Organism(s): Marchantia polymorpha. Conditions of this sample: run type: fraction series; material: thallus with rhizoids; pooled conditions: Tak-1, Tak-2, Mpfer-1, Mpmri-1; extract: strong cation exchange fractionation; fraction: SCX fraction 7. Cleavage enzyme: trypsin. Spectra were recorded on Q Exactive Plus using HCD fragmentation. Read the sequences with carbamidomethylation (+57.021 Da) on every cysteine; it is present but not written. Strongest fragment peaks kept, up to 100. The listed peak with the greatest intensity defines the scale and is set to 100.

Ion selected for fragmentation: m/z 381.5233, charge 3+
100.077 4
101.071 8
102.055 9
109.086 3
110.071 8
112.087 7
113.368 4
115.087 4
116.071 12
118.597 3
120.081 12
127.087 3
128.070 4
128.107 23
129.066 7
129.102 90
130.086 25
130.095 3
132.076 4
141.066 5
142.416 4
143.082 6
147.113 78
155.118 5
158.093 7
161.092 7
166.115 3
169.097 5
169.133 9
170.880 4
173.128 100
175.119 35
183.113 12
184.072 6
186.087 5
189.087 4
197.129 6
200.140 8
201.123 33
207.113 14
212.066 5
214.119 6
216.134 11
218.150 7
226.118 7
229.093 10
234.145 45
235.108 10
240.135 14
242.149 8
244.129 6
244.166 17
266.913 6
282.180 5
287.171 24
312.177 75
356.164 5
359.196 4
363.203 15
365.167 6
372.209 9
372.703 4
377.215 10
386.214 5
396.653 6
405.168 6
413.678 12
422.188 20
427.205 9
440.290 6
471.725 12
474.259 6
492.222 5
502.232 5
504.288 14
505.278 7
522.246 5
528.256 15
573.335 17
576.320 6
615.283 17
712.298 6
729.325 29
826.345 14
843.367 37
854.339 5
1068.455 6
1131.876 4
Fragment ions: 175.119 is y1, 312.177 is y2, 427.205 is y3, 528.256 is y4, 615.283 is y5, 729.325 is y6, 365.167 is y6++, 843.367 is y7, 422.188 is y7++, 471.725 is y8++, 522.246 is y9++, 201.123 is b2, 158.093 is y1-NH3, 712.298 is y6-NH3, 356.164 is y6-H2O++, 826.345 is y7-NH3, 413.678 is y7-NH3++, 183.113 is b2-H2O, 282.180 is b3-H2O, 173.128 is a2, 110.071 is imm(H), 112.087 is imm(R-NH3)
Interpretation: VTVNNSTDHR [0.99]
PTMs: none
Elemental formula: C45H75N17O18
Calculated monoisotopic mass: 1141.5476 Da
Precursor mass error: +0.4 ppm
Backbone bonds with an ion: 9 of 9
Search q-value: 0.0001
Measured neutral mass: 1141.548 Da